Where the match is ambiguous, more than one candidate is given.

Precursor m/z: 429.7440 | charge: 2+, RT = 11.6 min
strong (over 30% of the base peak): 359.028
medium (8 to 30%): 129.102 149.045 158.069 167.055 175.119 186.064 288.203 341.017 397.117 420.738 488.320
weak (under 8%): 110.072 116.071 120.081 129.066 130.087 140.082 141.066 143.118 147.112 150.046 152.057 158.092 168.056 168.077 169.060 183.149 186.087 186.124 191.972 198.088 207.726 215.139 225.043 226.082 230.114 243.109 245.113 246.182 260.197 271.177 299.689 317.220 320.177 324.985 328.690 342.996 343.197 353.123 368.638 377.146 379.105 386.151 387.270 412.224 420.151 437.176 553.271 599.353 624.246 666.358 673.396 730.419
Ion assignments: 175.119 y1 +R, 288.203 y2 +L, 387.270 y3 +V, 488.320 y4 +T, 673.396 y6 +GQ, 730.419 y7 +G, 186.087 b2 +QG, 243.109 b3 +G, 271.177 y2-NH3, 599.353 y5-NH3, 299.689 y5-H2O^2, 328.690 y6-NH3^2, 168.077 b2-H2O, 169.060 b2-NH3, 226.082 b3-NH3, 553.271 b6-H2O, 666.358 b7-H2O, 158.092 a2, 420.738 precursor-H2O^2
Shortlist:
- QGGQTVLR, probability 0.99
Formula: C35H63N13O12
Bonds covered: 7 of 7
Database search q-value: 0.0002
Measured neutral mass: 857.473 Da
Order taken from the database: none

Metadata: The protein sample was treated with trypsin for digestion. Mass spectrometer: Q Exactive. Fragmentation method: HCD.